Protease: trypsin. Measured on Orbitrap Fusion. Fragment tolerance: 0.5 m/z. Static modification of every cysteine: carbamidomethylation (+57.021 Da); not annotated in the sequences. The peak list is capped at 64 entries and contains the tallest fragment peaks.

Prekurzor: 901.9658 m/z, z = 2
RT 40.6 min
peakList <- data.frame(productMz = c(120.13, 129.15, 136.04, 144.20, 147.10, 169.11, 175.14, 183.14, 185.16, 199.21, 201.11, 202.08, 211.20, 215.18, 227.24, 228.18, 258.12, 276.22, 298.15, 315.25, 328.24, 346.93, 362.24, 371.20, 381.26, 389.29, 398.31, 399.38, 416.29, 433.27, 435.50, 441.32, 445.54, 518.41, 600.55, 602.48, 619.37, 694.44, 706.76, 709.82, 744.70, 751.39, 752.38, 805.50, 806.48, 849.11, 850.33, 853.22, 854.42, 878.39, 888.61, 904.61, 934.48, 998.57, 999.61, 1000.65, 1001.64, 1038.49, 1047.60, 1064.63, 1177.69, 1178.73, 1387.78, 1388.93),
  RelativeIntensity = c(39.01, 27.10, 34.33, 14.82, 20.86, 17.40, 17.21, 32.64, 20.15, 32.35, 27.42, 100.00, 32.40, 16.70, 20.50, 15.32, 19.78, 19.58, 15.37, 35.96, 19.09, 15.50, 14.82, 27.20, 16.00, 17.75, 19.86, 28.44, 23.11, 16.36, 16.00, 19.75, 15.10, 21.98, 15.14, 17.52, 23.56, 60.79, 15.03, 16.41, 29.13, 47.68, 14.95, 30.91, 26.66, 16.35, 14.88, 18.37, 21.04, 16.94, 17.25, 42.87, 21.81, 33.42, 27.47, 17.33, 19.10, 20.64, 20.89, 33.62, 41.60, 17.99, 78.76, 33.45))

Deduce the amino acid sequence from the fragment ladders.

The neutral mass calculated from the precursor m/z 901.9658 and charge 2+ is 1801.917 Da.

Here is the y series, read from the C-terminus and starting from water plus a proton (19.018):
y1 147.10: +128.08 = K/Q
y2 276.22: +129.12 = E
y3 389.29: +113.07 = L/I
y4 518.41: +129.12 = E
y5 619.37: +100.96 = T
y(n) 805.50: +186.13 = a gap (could be W, or A + D, or E + G, or S + V, in either order)
y(n) 904.61: +99.11 = V
y(n) 1064.63: +160.02 = C(+57.02)
y(n) 1177.69: +113.06 = L/I
y(n) 1387.78: +210.09 = a gap (could be L/I + P, in either order)
Last y ion to whole peptide (MH+): 415.14 = a gap, left open

b series read N-terminus first; origin at a proton (1.007):
b2 202.08: +201.07 = a gap (could be N + S, in either order)
b3 315.25: +113.17 = L/I
b4 416.29: +101.04 = T
b(n) 998.57: +582.28 = a gap, left open

Together the steps give [gap 201.07]LT[gap 210.09]LCV[gap 186.13]TELE(K/Q), with each open stretch written as its mass. Mass does not tell L from I, so L stands for either.

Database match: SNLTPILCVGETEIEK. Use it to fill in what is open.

201.07 Da is SN, whose residues add up to 201.075.
210.09 Da is PI, whose residues add up to 210.137.
186.13 Da is GE, whose residues add up to 186.064.
Total: 1801.913 Da calculated, 1801.917 Da from the precursor.

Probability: 99%
Ion assignments:
y1-H2O 129.15
y1 147.10
b2-NH3 185.16
b2 202.08
y2 276.22
b3-NH3 298.15
b3 315.25
y3-H2O 371.20
y3 389.29
b4-H2O 398.31
b4-NH3 399.38
b4 416.29
y4 518.41
y5 619.37
y12++ 694.44
y7 805.50
y8 904.61
b9 998.57
y9 1064.63
y10 1177.69
y10 isotope 1178.73
y12 1387.78
y12 isotope 1388.93